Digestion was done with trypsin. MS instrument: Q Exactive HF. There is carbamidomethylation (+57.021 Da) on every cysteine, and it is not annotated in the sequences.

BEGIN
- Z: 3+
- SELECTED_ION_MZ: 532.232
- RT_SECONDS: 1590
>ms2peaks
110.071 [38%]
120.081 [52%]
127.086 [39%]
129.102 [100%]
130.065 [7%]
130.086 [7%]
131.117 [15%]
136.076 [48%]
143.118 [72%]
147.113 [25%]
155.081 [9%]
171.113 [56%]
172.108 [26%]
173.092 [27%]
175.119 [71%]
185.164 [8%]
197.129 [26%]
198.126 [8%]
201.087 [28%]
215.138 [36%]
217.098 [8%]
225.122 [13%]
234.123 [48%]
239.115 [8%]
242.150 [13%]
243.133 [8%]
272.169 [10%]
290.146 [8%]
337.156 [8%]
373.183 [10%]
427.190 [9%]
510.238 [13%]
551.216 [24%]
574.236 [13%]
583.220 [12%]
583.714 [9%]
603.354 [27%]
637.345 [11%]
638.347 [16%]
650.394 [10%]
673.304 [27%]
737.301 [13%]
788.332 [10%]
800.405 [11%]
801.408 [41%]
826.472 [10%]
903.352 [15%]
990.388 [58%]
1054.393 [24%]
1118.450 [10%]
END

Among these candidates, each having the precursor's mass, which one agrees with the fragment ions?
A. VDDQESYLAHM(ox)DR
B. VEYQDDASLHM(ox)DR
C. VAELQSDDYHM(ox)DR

Option C, VAELQSDDYHM(ox)DR.

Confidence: 0.99
What each peak is:
143.12,a2
175.12,y1
990.39,y8-CH4SO
171.11,b2
136.08,Imm-Y
110.07,Imm-H
673.30,y5-CH4SO
1054.39,y8
903.35,y7-CH4SO
510.24,y4-CH4SO
574.24,y4
737.30,y5
583.22,y9-NH3++
373.18,y3-CH4SO
788.33,y6-CH4SO
1118.45,y9-CH4SO
290.15,y2